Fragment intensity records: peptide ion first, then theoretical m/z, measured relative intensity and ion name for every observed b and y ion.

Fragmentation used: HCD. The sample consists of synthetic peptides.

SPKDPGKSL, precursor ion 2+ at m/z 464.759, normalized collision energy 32
<pre>
132.102 : 13 <y1>
185.092 : 27 <b2>
219.134 : 49 <y2>
313.187 : 17 <b3>
355.695 : 20 <b7++>
372.716 : 16 <y7++>
399.211 : 26 <b8++>
421.243 : 21 <y8++>
428.214 : 99 <b4>
501.303 : 100 <y5>
582.288 : 19 <b6>
616.330 : 21 <y6>
710.383 : 31 <b7>
744.425 : 28 <y7>
</pre>

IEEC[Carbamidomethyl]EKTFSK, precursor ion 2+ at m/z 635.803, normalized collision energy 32
<pre>
147.113 : 22 <y1>
234.145 : 33 <y2>
243.134 : 76 <b2>
372.177 : 14 <b3>
381.213 : 15 <y3>
450.218 : 16 <y7++>
482.261 : 30 <y4>
514.740 : 42 <y8++>
519.234 : 3 <b8++>
532.207 : 3 <b4>
579.261 : 62 <y9++>
610.356 : 22 <y5>
661.250 : 4 <b5>
739.398 : 22 <y6>
789.345 : 3 <b6>
890.392 : 8 <b7>
899.429 : 50 <y7>
1028.472 : 100 <y8>
1037.461 : 5 <b8>
1124.493 : 2 <b9>
1157.514 : 45 <y9>
</pre>

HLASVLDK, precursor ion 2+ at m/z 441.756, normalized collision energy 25
<pre>
147.113 : 36 <y1>
251.150 : 100 <b2>
262.140 : 41 <y2>
311.190 : 1 <b6++>
322.187 : 9 <b3>
368.703 : 1 <b7++>
373.226 : 1 <y7++>
375.224 : 13 <y3>
409.219 : 5 <b4>
474.292 : 3 <y4>
508.288 : 18 <b5>
561.324 : 8 <y5>
621.372 : 15 <b6>
632.361 : 81 <y6>
736.399 : 21 <b7>
745.445 : 40 <y7>
</pre>

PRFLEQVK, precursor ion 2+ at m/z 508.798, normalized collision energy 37
<pre>
147.113 : 51 <y1>
246.181 : 16 <y2>
254.161 : 17 <b2>
257.660 : 1 <b4++>
322.182 : 15 <b5++>
374.240 : 2 <y3>
386.211 : 19 <b6++>
401.230 : 6 <b3>
514.314 : 17 <b4>
616.366 : 5 <y5>
643.356 : 93 <b5>
763.435 : 5 <y6>
771.415 : 100 <b6>
870.483 : 13 <b7>
</pre>

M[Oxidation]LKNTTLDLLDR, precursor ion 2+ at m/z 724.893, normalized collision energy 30
<pre>
175.119 : 37 <y1>
261.127 : 24 <b2>
290.146 : 7 <y2>
389.222 : 9 <b3>
403.230 : 7 <y3>
503.265 : 10 <b4>
516.314 : 35 <y4>
594.833 : 50 <y10++>
631.341 : 14 <y5>
651.375 : 7 <y11++>
744.425 : 17 <y6>
845.473 : 32 <y7>
933.471 : 17 <b8>
946.520 : 48 <y8>
1060.563 : 100 <y9>
1188.658 : 31 <y10>
1274.666 : 3 <b11>
</pre>